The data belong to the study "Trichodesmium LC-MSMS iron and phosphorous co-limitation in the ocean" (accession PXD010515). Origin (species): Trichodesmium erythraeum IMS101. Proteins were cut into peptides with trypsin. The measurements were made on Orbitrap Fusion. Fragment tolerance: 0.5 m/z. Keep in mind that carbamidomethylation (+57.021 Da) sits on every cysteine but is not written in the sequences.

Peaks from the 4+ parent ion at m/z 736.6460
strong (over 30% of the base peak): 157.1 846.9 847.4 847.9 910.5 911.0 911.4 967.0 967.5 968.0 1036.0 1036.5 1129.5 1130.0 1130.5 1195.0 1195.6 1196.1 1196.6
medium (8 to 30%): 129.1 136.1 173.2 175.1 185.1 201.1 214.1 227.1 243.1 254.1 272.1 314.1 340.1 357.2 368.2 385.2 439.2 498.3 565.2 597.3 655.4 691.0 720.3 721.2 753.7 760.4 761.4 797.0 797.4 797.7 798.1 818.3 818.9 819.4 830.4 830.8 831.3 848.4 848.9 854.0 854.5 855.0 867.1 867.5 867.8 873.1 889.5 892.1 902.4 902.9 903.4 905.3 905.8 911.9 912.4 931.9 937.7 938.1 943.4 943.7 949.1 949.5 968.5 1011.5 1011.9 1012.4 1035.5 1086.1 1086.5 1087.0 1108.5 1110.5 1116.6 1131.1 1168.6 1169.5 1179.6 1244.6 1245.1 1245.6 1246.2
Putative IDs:
* VNGGQVMSTHIIARPHENLEYVLPIR - 99%
Modified residues: none
Intensity explained: 28%
Cleavages seen: 16 of 25
Source protein: Carboxysome shell protein CcmK (ccmK, Q10XY1)
Residues: 67-92
Protein's organism: Trichodesmium erythraeum
Observed mass: 2942.555 Da
Stretches of unproven order: V1-N2, G3-Q5, I12-H16, N18-L19, P24-I25
Interpreted peaks:
y1 175.1
y3 385.2
y4 498.3
y5 597.3
y6 760.4
y7 889.5
y9 1116.6
y10 1245.6
y15^2 910.5
y16^2 967.5
y17^2 1036.0
y18^2 1086.1
y19^2 1130.0
y20^2 1195.6
y21^2 1244.6
b2 214.1
b10 1011.5
y1-18 157.1
y3-17 368.2
b3-17 254.1
b5-17 439.2
a3 243.1
y14^2 or b23^3 854.0
immonium Y 136.1
y6 13C 761.4